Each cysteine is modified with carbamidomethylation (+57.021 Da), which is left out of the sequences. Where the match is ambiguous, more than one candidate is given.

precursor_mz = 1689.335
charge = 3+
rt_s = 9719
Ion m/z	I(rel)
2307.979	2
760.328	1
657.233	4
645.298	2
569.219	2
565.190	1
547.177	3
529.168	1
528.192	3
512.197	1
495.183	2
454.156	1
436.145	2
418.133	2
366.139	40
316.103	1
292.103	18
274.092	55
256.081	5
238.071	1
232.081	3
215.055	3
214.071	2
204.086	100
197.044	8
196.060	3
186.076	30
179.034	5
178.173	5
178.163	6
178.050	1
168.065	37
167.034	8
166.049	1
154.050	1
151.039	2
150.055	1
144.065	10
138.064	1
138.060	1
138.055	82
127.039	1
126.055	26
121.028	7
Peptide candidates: no peptide assigned
Neutral mass: 5064.983 Da

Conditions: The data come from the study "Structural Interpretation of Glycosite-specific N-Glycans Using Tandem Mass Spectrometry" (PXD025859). For digestion, trypsin was used. MS2 spectra: HCD, acquired on Orbitrap Fusion Lumos.